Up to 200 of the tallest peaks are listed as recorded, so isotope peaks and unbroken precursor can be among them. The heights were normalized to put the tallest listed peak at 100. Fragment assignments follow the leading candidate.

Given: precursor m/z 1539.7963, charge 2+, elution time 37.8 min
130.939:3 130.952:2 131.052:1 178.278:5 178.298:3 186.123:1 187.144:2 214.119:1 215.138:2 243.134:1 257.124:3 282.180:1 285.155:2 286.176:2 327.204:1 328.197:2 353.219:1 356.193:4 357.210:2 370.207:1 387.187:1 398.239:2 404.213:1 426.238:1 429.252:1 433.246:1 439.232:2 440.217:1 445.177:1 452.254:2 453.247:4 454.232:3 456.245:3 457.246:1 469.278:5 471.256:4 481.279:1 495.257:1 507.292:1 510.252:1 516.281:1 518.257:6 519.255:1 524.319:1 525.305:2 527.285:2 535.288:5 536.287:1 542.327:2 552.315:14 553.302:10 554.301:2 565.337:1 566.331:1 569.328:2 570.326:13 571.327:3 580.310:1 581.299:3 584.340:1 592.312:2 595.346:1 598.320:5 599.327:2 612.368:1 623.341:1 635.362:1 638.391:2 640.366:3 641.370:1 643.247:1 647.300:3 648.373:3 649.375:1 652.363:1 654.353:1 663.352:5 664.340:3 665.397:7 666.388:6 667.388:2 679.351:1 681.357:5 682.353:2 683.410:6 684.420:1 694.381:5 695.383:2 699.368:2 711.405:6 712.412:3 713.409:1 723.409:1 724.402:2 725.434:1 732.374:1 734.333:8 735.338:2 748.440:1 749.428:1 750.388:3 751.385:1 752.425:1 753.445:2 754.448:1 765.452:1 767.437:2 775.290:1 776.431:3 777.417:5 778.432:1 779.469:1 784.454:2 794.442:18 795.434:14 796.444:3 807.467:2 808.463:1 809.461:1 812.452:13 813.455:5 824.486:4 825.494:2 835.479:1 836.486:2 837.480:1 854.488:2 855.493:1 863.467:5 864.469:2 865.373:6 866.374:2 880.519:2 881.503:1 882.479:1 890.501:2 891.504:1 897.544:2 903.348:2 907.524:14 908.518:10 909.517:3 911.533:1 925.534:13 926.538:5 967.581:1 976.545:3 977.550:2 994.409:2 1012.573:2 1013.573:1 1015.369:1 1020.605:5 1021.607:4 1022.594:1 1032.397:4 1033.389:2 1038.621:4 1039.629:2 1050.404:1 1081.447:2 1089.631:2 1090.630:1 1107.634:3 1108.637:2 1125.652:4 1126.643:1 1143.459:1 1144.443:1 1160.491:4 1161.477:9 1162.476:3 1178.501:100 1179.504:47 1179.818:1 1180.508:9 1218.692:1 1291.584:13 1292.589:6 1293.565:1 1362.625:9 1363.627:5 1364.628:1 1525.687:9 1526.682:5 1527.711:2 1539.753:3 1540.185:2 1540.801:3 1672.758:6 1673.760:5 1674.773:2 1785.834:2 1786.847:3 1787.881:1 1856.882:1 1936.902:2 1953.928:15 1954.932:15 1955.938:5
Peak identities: NV-28 internal at 186.123, a(2) at 187.144, NV internal at 214.119, b(2) at 215.138, LE internal at 243.134, AAN internal at 257.124, PAL internal at 282.180, ANV internal at 285.155, b(3) at 286.176, NVL internal at 327.204, AANV internal at 356.193, b(4) at 357.210, IAAN internal at 370.207, y(3)-17 at 387.187, ANVL internal at 398.239, y(3) at 404.213, PALF internal at 429.252, PSEM internal at 445.177, b(5)-18 at 453.247, b(5)-17 at 454.232, NVLE internal at 456.245, NVLE internal+i at 457.246, b(5) at 471.256, ALFY internal at 495.257, y(4) at 518.257, a(6) at 542.327, b(6)-18 at 552.315, b(6)-17 at 553.302, b(6)-17+i at 554.301, b(6) at 570.326, b(6)+i at 571.327, PALFY internal at 592.312, y(5) at 647.300, PALFYA internal at 663.352, b(7)-18 at 665.397, b(7)-17 at 666.388, b(7)-17+i at 667.388, b(7) at 683.410, b(7)+i at 684.420, y(6) at 734.333, y(6)+i at 735.338, a(8) at 784.454, b(8)-18 at 794.442, b(8) at 812.452, b(8)+i at 813.455, y(7) at 865.373, y(7)+i at 866.374, a(9) at 897.544, b(9)-18 at 907.524, b(9) at 925.534, b(9)+i at 926.538, y(8) at 994.409, b(10)-18 at 1020.605, b(10)-18+i at 1021.607, b(10) at 1038.621, b(10)+i at 1039.629, y(9) at 1081.447, b(11)-18 at 1107.634, b(11)-18+i at 1108.637, b(11) at 1125.652, y(10)-18 at 1160.491, y(10)-17 at 1161.477, y(10)-17+i at 1162.476, y(10) at 1178.501, y(10)+i at 1179.504, y(10)+2i at 1180.508, y(11) at 1291.584, y(11)+i at 1292.589, y(12) at 1362.625, y(12)+i at 1363.627, y(12)+2i at 1364.628, y(13) at 1525.687, y(13)+i at 1526.682, y(14) at 1672.758, y(14)+i at 1673.760, y(14)+2i at 1674.773, y(15) at 1785.834, y(15)+i at 1786.847, y(16) at 1856.882, y(17)-17 at 1936.902, y(17) at 1953.928, y(17)+i at 1954.932, y(17)+2i at 1955.938
Putative peptide: TIAANVLEIISPALFYAIPSEMSENQEK (0.99)
Modified residues: none
Chemical formula: C138H220N32O45S
Precursor error: +4.9 ppm
Backbone bonds with an ion: 24 of 27
From protein: Tudor domain-containing protein 1 (Tdrd1, Q99MV1)
Taxon: Mus musculus
Stretches of unproven order: T1-I2, Q26-K28

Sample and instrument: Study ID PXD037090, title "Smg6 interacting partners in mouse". Organism of origin: Mus musculus. Recorded for this sample: material: chromatoid body from testis; genotype: control (Smg6 floxed, Ngn3-Cre negative); extract: DDX4 immunoprecipitation (chromatoid body isolation). The peptides come from proteins digested with trypsin. Setup: LTQ Orbitrap Elite, HCD.